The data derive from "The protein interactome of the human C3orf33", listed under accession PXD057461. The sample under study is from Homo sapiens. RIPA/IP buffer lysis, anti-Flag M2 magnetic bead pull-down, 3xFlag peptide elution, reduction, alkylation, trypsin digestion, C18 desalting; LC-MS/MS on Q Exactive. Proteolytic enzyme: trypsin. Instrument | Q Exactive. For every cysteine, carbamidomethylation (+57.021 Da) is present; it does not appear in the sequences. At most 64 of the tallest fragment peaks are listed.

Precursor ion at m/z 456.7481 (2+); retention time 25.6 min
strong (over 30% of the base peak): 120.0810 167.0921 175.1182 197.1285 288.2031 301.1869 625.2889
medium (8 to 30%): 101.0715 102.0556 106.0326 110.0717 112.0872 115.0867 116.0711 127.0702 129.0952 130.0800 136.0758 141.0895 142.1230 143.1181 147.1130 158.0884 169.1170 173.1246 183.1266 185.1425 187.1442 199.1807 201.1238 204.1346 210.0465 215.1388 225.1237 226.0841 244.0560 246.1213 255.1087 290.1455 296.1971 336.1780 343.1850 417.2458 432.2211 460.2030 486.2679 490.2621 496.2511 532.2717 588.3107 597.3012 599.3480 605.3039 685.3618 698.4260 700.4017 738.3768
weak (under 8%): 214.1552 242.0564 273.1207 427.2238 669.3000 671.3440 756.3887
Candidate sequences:
#1 [Gln->pyro-Glu]-QLRDELR (99%)
Modifications: cyclisation to pyroglutamate on the N-terminus
Formula: C38H65N13O13
Error: -0.9 ppm
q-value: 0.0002
Neutral mass: 911.482 Da
Peak annotations: 101.0715 imm Q, 102.0556 imm E, 112.0872 imm R-NH3, 175.1182 y1+, 197.1285 a2+, 225.1237 b2+, 288.2031 y2+, 336.1780 y5-NH3++, 417.2458 y3+, 496.2511 b4+, 532.2717 y4+, 597.3012 a5+, 625.2889 b5+, 671.3440 y5-NH3+, 738.3768 b6+